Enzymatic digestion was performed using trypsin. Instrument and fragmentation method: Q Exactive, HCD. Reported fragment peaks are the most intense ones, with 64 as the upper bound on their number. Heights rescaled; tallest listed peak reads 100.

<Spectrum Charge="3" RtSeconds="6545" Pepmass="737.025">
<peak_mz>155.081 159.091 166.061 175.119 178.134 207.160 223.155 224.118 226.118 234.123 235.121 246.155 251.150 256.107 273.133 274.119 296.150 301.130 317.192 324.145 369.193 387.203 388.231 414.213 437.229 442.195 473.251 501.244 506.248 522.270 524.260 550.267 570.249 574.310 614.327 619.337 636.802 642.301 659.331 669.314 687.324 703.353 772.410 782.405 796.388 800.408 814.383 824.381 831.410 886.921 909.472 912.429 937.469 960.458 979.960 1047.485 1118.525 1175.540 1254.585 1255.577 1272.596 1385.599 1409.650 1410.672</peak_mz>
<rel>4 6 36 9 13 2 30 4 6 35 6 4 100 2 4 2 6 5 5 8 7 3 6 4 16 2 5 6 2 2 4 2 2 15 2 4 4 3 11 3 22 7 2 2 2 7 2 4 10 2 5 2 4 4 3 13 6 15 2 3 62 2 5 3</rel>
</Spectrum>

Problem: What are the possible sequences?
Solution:
1. LHWSLYHPGASEQEWAAAR, probability 98%

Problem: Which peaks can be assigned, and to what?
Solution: {"internal PG": 155.081, "imm. W": 159.091, "y1": 175.119, "a2": 223.155, "internal PGA": 226.118, "internal HP": 235.121, "y2": 246.155, "b2": 251.150, "internal WS-H2O": 256.107, "internal YH-CO": 273.133, "internal WS": 274.119, "internal HW-CO": 296.150, "internal YH": 301.130, "y3": 317.192, "internal HW": 324.145, "internal WSL-H2O": 369.193, "internal WSL": 387.203, "y4": 388.231, "internal LYH": 414.213, "b3": 437.229, "internal PGASE": 442.195, "internal SLYH": 501.244, "b4-H2O": 506.248, "b4": 524.260, "internal WSLY": 550.267, "internal PGASEQ": 570.249, "y5": 574.310, "b5-H2O": 619.337, "y12²⁺": 636.802, "y6": 703.353, "a6": 772.410, "b6-H2O": 782.405, "b6": 800.408, "y7-NH3": 814.383, "y7": 831.410, "y16²⁺": 886.921, "a7": 909.472, "b7": 937.469, "y8": 960.458, "y17²⁺": 979.960, "y9": 1047.485, "y10": 1118.525, "y11": 1175.540, "y12-H2O": 1254.585, "y12-NH3": 1255.577, "y12": 1272.596, "y13": 1409.650}

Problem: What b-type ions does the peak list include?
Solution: b2, b3, b4, b6 and b7.

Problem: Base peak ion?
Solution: m/z 251.150 is b2: the first 2 residues (LH), charge 1+.

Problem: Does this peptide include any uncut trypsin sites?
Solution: There are none.

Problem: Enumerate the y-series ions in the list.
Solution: y1, y2, y3, y4, y5, y6, y7, y8, y9, y10, y11, y12, y13, y16 and y17.